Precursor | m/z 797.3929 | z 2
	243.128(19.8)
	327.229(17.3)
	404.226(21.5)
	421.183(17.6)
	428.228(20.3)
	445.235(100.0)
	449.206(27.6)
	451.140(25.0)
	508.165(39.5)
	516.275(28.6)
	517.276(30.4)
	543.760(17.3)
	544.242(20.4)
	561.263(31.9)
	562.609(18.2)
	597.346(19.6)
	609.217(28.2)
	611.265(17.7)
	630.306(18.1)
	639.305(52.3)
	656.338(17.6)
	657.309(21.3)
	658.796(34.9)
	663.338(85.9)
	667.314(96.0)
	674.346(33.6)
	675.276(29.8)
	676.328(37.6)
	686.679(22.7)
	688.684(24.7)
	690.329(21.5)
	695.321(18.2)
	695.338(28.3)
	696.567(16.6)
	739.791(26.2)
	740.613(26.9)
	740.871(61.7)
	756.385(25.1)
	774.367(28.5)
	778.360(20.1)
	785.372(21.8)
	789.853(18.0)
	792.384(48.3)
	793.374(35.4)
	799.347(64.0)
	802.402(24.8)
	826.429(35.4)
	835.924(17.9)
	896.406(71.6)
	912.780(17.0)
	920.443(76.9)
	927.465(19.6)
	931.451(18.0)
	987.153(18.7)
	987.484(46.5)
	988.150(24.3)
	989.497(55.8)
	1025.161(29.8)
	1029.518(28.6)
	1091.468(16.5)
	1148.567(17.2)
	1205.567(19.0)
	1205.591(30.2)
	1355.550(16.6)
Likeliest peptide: ELFGNLQEFAGPSGK - very high
Mods: none | Theoretical neutral mass: 1592.7835 Da | Share of listed intensity explained: 29% | Backbone bonds with an ion: 7 of 14 | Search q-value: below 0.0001 | Order taken from the database: E1-L2, F3-N5, G11-K15
Matched peaks: b2+ at 243.128, y5+ at 445.235, y6+ at 516.275, b5-NH3+ at 544.242, b5+ at 561.263, b6-H2O+ at 656.338, y7+ at 663.338, b6+ at 674.346, y13++ at 676.328, y8-H2O+ at 774.367, b7-NH3+ at 785.372, y8+ at 792.384, b7+ at 802.402, y9+ at 920.443, b8+ at 931.451

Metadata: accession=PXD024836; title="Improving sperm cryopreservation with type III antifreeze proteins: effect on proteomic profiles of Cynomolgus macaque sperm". Recorded for this sample: organism: Macaca fascicularis; material: sperm. The protease used was trypsin. Spectra from timsTOF Pro.